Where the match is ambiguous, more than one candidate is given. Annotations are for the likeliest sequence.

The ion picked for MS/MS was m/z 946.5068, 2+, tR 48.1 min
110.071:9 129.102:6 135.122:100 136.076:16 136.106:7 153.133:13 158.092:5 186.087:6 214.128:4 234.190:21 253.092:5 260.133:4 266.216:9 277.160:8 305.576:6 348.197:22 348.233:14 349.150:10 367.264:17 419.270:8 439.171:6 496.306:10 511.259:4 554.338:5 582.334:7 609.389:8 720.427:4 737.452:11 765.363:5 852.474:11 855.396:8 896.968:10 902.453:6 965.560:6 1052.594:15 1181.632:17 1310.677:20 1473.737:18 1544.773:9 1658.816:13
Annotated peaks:
m/z 135.122: y1-H2O
m/z 234.190: b2
m/z 1310.677: y11
m/z 1473.737: y12
m/z 367.264: y3
m/z 1181.632: y10
m/z 136.076: imm Y
m/z 1052.594: y9
m/z 348.233: b3
m/z 1658.816: y14
m/z 153.133: y1
m/z 737.452: y6
m/z 852.474: y7
m/z 496.306: y4
m/z 349.150: int NAY
m/z 896.968: y15^2
m/z 1544.773: y13
m/z 266.216: y2
m/z 419.270: b4
m/z 609.389: y5
m/z 582.334: b5
m/z 136.106: y1-NH3
m/z 186.087: int NA
m/z 965.560: y8
m/z 158.092: int NA-CO
m/z 554.338: a5
m/z 720.427: y6-NH3
Assignment: VK[Label:13C(6)]NAYEESLDQLETLK[Label:13C(6)] (99%)
Chemical formula: C70[13C]12H134N20O30 | Mass error: +0.7 ppm | Share of listed intensity explained: 81% | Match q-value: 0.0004 | From protein: Myosin-4 (Myh4, Q5SX39) | Protein positions: 1488-1503 | Organism: Mus musculus | Order taken from the database: none

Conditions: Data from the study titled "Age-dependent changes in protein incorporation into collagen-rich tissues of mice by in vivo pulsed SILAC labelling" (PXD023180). The sample derives from Mus musculus. Recorded for this sample: treatment: pulsed SILAC heavy lysine diet. The peptides result from digestion with trypsin. Fragmentation: HCD.